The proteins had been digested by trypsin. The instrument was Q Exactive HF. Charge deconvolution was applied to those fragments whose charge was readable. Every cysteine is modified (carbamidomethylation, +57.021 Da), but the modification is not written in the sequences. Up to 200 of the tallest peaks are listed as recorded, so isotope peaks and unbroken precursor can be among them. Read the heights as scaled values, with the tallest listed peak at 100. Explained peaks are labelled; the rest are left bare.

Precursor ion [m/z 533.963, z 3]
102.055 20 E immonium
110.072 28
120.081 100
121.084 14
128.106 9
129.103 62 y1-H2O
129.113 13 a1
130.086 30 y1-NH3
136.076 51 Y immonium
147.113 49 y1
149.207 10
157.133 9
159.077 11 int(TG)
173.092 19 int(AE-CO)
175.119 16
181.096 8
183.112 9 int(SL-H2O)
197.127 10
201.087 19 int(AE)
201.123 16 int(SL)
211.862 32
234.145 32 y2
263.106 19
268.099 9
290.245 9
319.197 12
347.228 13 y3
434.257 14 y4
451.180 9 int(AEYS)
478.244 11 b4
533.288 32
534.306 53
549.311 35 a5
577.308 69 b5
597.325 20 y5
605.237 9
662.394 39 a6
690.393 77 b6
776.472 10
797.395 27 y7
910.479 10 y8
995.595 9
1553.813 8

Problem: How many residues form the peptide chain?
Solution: Its length is 14 residues.

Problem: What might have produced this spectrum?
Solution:
1. RYTGVLLAEYSLSK, probability 0.99

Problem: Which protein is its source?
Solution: Porin (H16_A0083, Q0KFI6), residues 314 to 327.

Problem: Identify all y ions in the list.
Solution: y1, y2, y3, y4, y5, y7 and y8.